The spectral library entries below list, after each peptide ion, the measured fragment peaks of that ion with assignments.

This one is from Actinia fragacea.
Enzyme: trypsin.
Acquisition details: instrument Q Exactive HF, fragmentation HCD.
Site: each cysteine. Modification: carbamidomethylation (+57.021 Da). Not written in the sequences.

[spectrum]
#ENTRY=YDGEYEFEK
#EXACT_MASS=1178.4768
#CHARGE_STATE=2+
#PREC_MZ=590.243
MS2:
136.075;1000 [imm(Y)]
659.368;473
278.112;241
407.154;188
233.091;174
901.391;140 [y7]
129.102;136 [y1-18]
251.101;113 [a2]
110.071;107
423.221;104 [y3]
1016.414;103 [y8]
147.112;103 [y1]
715.325;85 [y5]
279.096;83 [b2]
261.085;76 [b2-18]
244.092;73
390.127;64
293.111;62
120.080;55 [imm(F)]
231.096;55
201.122;55
102.055;55 [imm(E)]
326.132;52
363.131;46
130.086;45 [y1-17]
382.169;45
187.107;43
495.254;43
641.357;43
119.049;43
258.143;43 [y2-18]
552.264;42 [y4]
475.216;41
276.154;39 [y2]
772.452;39
207.112;38
344.143;35
250.117;35
215.138;34
259.091;34
209.139;34
243.133;33
215.102;33
133.043;32
562.317;32
229.117;32
400.180;31
175.118;31
173.127;30
115.086;29
901.493;29
159.112;29
302.097;29 [int(DGE)]
513.264;27
116.070;27
742.403;27
197.127;26
216.096;26
277.117;25
531.272;24
336.117;24 [b3]
147.043;24
457.206;24
217.081;23
350.133;22 [int(GEY)]
101.071;22
197.091;22
440.180;22 [int(YEF)]
357.175;22
534.255;22 [y4-18]
187.071;22
155.081;21
213.086;21
505.296;21
226.082;21
330.188;20
379.160;20
594.201;20
212.102;20
226.118;20
240.133;20
203.102;19
237.134;19
465.159;19 [b4]
736.330;19
479.174;19 [int(GEYE)]
998.404;18 [y8-18]
185.164;18
169.096;18
104.053;18
183.112;18
204.134;18
230.095;17
265.117;17
362.133;17
418.264;17
260.196;17
485.270;17
312.154;17
228.133;16
Confidence: 99%